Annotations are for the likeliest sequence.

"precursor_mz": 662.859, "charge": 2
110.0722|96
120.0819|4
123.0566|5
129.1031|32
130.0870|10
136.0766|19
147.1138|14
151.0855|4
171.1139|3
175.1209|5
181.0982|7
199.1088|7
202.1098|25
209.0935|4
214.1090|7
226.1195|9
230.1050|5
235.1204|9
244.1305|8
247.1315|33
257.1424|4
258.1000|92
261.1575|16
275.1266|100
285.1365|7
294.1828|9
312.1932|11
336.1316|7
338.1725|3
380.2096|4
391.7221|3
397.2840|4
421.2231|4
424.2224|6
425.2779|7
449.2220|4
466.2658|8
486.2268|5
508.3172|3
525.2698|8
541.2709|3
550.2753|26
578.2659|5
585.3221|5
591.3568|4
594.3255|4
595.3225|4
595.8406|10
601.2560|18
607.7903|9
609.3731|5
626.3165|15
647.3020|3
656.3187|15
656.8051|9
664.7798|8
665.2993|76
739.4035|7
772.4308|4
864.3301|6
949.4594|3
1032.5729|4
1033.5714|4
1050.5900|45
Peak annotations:
  147.1138 y1 +K
  261.1575 y2 +N
  424.2224 y3 +Y
  525.2698 y4 +T
  626.3165 y5 +T
  739.4035 y6 +I
  1050.5900 y9 +PTI
  594.3255 y10^2+ +H
  275.1266 b2 +HH
  129.1031 y1-H2O
  130.0870 y1-NH3
  244.1305 y2-NH3
  1032.5729 y9-H2O
  1033.5714 y9-NH3
  585.3221 y10-H2O^2+
  391.7221 b7-H2O^2+
  247.1315 a2
  171.1139 PT-CO internal
  181.0982 PT-H2O internal
  199.1088 PT internal
  235.1204 HP internal
  294.1828 PTI-H2O internal
  312.1932 PTI internal
  425.2779 PTII internal
  110.0722 imm H
  136.0766 imm Y
Likeliest peptide: HHPTIITTYNK
P(correct): 99%
Molecular formula: C60H93N17O17
Monoisotopic mass: 1323.6935 Da
Share of listed intensity explained: 53%
Backbone bonds with an ion: 8 of 10
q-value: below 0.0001
Protein match: 4a-hydroxytetrahydrobiopterin dehydratase (PHHB, Q5ACY8)
Residues: 70-80
Order taken from the database: P3-I5

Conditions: The biological source of the sample is Candida albicans. Conditions of this sample: material: isolated mitochondria; extract: FASP trypsin digest. The digest was prepared with trypsin. The mass spectrometer used was LTQ Orbitrap Elite, with HCD as the fragmentation method.